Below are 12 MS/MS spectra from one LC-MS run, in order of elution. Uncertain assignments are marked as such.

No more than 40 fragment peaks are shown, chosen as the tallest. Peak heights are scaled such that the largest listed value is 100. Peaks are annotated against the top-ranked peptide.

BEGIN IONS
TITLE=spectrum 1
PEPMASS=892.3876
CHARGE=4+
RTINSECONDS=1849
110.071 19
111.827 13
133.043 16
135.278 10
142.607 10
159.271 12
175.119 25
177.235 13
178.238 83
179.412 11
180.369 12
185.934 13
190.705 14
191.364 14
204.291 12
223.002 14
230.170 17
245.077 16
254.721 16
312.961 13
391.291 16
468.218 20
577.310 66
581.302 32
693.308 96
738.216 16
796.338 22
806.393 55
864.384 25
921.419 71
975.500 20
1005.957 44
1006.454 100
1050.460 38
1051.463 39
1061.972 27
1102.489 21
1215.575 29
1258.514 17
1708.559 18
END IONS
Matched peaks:
175.119  y1
577.310  y5
1102.489  y9
1215.575  y10
864.384  y15^2+
1005.957  y18^2+
693.308  b4
806.393  b5
921.419  b6
1050.460  b7
245.077  int DE
110.071  H immonium
133.043  C(cam) immonium
230.170  cleaved tag
1006.454  y18^2+ isotope
1051.463  b7 isotope
Hits:
#1 (+229.16)-TC(+57.02)SDIDEC(+57.02)SEQPSVC(+57.02)GSHAIC(+57.02)NNHPGTFR isolated at M+2 - 0.90
Calculated mass: 3563.5125 Da
Bond coverage: 10 of 28
Observed mass: 3565.521 Da (M+2 peak)
Stretches of unproven order: T1-D4, C8-Q11, P12-V14, C15-A19, C21-H24, P25-F28

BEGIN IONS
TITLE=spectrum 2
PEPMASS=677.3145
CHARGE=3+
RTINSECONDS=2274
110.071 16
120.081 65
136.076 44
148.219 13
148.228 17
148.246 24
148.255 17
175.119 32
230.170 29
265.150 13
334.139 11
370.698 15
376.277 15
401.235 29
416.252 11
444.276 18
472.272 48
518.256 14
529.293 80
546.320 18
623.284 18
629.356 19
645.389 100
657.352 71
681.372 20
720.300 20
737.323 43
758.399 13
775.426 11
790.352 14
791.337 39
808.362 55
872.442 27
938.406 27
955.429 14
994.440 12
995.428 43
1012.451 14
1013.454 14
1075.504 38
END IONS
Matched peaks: no assignments
Hits: no confident match
Observed mass: 2028.922 Da

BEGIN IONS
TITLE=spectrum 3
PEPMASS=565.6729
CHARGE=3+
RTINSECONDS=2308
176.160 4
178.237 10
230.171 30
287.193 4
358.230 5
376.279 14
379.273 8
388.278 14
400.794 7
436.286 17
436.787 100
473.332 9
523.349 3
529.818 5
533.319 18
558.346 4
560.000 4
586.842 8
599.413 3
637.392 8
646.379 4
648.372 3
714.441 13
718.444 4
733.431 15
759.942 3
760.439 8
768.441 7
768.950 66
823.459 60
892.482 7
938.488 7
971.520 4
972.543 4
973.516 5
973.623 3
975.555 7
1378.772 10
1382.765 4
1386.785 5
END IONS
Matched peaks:
376.279  y1
523.349  y2
637.392  y3
823.459  y5
938.488  y6
648.372  y7^2+
287.193  b1
379.273  b3^2+
436.787  b4^2+
529.818  b6^2+
586.842  b7^2+
560.000  precursor-NH3^3+
230.171  cleaved tag
Hits:
#1 (+229.16)-GLK(+229.16)N(+0.98)GENFK(+229.16) - 0.99
Calculated mass: 1693.9972 Da
Bond coverage: 7 of 8
Observed mass: 1693.997 Da
Stretches of unproven order: G5-E6

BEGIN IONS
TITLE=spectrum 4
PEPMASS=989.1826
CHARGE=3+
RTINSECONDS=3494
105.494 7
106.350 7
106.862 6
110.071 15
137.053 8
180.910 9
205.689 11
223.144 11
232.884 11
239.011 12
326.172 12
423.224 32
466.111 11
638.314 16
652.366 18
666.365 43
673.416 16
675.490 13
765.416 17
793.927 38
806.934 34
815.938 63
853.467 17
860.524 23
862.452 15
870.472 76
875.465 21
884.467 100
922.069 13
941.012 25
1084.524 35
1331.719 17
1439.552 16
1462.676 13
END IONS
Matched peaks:
1084.524  y11
860.524  b4
1331.719  b9
666.365  b9^2+
765.416  b11^2+
815.938  b12^2+
884.467  b13^2+
941.012  b14^2+
806.934  b12-H2O^2+
875.465  b13-H2O^2+
326.172  int PLD
423.224  int PPLD
638.314  int PPLDSQ
110.071  H immonium
Hits:
#1 (+229.16)-GSEK(+229.16)PSTGEPTTHIPPLDSQGANSV isolated at M+1 - 0.90
Calculated mass: 2963.5242 Da
Bond coverage: 6 of 24
Observed mass: 2964.526 Da (M+1 peak)
Stretches of unproven order: G1-K4, P5-E9, P10-T11, P15-V25

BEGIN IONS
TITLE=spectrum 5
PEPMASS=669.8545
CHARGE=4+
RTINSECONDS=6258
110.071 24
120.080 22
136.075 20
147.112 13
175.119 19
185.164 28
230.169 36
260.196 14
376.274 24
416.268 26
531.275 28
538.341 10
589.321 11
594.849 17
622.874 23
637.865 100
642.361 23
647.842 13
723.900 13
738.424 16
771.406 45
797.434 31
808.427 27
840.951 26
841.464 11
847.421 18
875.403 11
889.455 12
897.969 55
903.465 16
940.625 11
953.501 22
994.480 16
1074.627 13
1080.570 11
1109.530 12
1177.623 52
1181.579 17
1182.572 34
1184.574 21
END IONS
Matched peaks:
175.119  y1
538.341  y4
738.424  y6
1080.570  y9
1177.623  y10
589.321  y10^2+
531.275  y13^3+
903.465  y15^2+
416.268  b2
642.361  b4
771.406  b5
953.501  b7-H2O
847.421  b13-NH3^2+
110.071  H immonium
136.075  Y immonium
230.169  cleaved tag
Hits:
#1 (+229.16)-VSPEEVTIYNHPDVQAELHIR isolated at M+1 - 0.99
Calculated mass: 2674.3918 Da
Bond coverage: 10 of 20
Observed mass: 2675.389 Da (M+1 peak)
Stretches of unproven order: V1-S2, P3-E4, T7-I8, Y9-H11, D13-Q15, A16-E17, L18-I20

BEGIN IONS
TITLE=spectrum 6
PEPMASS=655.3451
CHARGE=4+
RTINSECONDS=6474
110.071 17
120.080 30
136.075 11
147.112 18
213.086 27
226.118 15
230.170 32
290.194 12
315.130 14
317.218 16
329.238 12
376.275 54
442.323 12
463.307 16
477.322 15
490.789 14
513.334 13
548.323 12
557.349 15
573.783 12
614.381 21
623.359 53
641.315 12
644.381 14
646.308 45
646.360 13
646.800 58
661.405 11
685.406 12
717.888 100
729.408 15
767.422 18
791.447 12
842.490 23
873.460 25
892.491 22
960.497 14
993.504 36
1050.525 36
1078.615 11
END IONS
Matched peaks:
376.275  y1
477.322  y2
614.381  y3
729.408  y4
842.490  y5
1078.615  y7
717.888  y10^2+
767.422  y11^2+
315.130  b4
873.460  precursor^3+
110.071  H immonium
120.080  F immonium
230.170  cleaved tag
Hits:
#1 GGAEVQIFAPDVPQMHVIDHTK(+229.16) - 0.90
Calculated mass: 2617.3525 Da
Bond coverage: 9 of 21
Observed mass: 2617.351 Da
Stretches of unproven order: G1-E4, V5-D11, P13-M15, H16-V17

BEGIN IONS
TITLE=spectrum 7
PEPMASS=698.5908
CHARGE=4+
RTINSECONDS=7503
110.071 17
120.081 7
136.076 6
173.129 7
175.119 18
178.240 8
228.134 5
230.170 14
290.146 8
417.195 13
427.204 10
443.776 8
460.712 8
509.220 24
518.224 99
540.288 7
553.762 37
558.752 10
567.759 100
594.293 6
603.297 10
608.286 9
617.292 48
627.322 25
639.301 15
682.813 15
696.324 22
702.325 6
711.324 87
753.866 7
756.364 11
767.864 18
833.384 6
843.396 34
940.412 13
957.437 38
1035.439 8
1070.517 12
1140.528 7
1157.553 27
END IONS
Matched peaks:
175.119  y1
290.146  y2
427.204  y3
540.288  y4
627.322  y5
756.364  y6
843.396  y7
957.437  y8
1070.517  y9
1157.553  y10
639.301  b3
696.324  b4
833.384  b5
417.195  b5^2+
460.712  b6^2+
1035.439  b7
518.224  b7^2+
567.759  b8^2+
617.292  b9^2+
682.813  b10^2+
711.324  b11^2+
767.864  b12^2+
940.412  y8-NH3
1140.528  y10-NH3
509.220  b7-H2O^2+
558.752  b8-H2O^2+
608.286  b9-H2O^2+
702.325  b11-H2O^2+
228.134  int LN
110.071  H immonium
136.076  Y immonium
230.170  cleaved tag
Hits:
#1 (+229.16)-YMN(+0.98)GHSDVVMGLVSLNSESLHDR isolated at M+1 - 0.90
Calculated mass: 2789.3316 Da
Bond coverage: 20 of 22
Observed mass: 2790.334 Da (M+1 peak)
Stretches of unproven order: Y1-N3

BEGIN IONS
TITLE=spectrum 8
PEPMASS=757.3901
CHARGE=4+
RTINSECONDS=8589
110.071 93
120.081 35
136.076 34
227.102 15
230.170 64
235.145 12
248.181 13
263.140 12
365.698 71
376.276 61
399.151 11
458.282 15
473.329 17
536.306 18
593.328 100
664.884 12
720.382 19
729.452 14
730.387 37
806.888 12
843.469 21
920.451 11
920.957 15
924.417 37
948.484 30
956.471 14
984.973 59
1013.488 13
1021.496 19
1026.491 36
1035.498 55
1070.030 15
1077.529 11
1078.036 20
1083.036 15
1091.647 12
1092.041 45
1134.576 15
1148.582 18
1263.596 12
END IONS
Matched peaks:
376.276  y1
536.306  y2
593.328  y3
730.387  y4
365.698  y4^2+
843.469  y5
458.282  b2
720.382  b4
948.484  b6
1077.529  b7
806.888  b11^2+
920.451  b14^2+
984.973  b15^2+
1035.498  b16^2+
1092.041  b17^2+
1148.582  b18^2+
1026.491  b16-H2O^2+
1083.036  b17-H2O^2+
110.071  H immonium
120.081  F immonium
136.076  Y immonium
230.170  cleaved tag
920.957  b14^2+ isotope
Hits:
#1 (+229.16)-IDFDLDEYTRDVGAETLLHGC(+57.02)K(+229.16) isolated at M+1 - 0.99
Calculated mass: 3024.5268 Da
Bond coverage: 13 of 21
Observed mass: 3025.531 Da (M+1 peak)
Stretches of unproven order: I1-D2, F3-D4, L5-D6, Y8-D11, V12-A14

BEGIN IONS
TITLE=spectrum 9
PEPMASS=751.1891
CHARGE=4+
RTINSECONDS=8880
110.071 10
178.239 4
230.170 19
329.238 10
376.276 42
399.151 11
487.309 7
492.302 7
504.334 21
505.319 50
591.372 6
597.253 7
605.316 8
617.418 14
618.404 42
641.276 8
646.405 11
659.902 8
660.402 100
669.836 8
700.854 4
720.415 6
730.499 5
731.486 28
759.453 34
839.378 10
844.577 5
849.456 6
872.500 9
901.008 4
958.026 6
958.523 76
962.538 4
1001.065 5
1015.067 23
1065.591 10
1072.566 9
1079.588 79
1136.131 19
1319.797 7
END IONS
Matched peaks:
376.276  y1
505.319  y2
618.404  y3
731.486  y4
844.577  y5
487.309  y6^2+
329.238  b1
492.302  b2
591.372  b3
720.415  b4
849.456  b5
962.538  b6
1319.797  b7
660.402  b7^2+
759.453  b9^2+
872.500  b11^2+
901.008  b12^2+
958.523  b13^2+
1015.067  b14^2+
1079.588  b15^2+
1136.131  b16^2+
399.151  int PEGD
597.253  int PTPEGD
641.276  int PEGDLE
230.170  cleaved tag
Hits:
#1 (+229.16)-VYVEELK(+229.16)PTPEGDLEILLQ(+0.98)K(+229.16) - 0.95
Calculated mass: 3000.7243 Da
Bond coverage: 17 of 19
Observed mass: 3000.727 Da
Stretches of unproven order: P8-T9, P10-E11

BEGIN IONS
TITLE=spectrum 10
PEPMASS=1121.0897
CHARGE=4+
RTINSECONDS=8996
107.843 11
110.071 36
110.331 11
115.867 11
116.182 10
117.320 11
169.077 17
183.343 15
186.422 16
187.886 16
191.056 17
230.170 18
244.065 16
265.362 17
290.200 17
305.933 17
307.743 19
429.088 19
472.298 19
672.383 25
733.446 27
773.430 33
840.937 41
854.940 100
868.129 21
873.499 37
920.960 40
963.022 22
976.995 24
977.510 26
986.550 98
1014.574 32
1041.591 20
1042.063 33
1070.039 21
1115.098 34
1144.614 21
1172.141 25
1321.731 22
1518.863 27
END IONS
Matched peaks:
733.446  y4
1518.863  y11
873.499  y13^2+
986.550  y15^2+
1115.098  y17^2+
472.298  b2
672.383  b4
773.430  b5
1014.574  b7
854.940  b13^2+
976.995  b15^2+
1070.039  b16^2+
1041.591  y16-H2O^2+
1042.063  y16-NH3^2+
110.071  H immonium
230.170  cleaved tag
Hits:
#1 (+229.16)-ELAETLQQSNIDHMLWLEQPENIATC(+57.02)IALRPYPK(+229.16) isolated at M+1 - 0.85
Calculated mass: 4479.3336 Da
Bond coverage: 12 of 33
Observed mass: 4480.330 Da (M+1 peak)
Stretches of unproven order: E1-L2, A3-E4, L6-Q7, Q8-H13, M14-L15, E18-Q19, P20-E21, N22-I23, A24-R30, P31-K34

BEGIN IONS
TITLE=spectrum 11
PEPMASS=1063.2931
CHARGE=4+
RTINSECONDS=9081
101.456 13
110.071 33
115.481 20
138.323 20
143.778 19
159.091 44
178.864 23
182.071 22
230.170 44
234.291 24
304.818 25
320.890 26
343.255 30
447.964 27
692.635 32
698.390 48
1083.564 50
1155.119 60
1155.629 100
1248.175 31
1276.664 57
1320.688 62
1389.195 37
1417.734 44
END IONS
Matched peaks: no assignments
Hits: unidentified
Observed mass: 4249.143 Da

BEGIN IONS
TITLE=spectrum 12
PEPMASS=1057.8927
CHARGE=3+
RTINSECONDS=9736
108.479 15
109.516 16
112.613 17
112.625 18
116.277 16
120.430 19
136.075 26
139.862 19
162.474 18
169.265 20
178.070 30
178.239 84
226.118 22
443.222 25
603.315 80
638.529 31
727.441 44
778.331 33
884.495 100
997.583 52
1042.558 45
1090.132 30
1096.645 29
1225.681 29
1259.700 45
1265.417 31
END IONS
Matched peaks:
884.495  y8
997.583  y9
1096.645  y10
1259.700  y11
727.441  b5
1042.558  b8
136.075  Y immonium
Hits:
#1 (+229.16)-GPLMVNSNYYAMDLLYVLPTQIQAAR isolated at M+1 - 0.60
Observed mass: 3170.656 Da (M+1 peak)

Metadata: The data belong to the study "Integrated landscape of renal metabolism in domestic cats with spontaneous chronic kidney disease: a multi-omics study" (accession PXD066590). The sample was obtained from Felis catus. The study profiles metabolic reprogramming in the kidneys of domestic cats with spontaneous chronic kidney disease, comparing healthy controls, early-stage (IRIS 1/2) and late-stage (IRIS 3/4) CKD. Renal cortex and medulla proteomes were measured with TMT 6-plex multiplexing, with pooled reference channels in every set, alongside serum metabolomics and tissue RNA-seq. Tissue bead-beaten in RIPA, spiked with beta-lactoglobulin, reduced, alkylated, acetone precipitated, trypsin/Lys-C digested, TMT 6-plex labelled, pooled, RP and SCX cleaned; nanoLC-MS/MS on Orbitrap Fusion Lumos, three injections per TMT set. Sample conditions: material: kidney medulla. The peptides come from proteins digested with trypsin. Spectrometer: Orbitrap Fusion Lumos.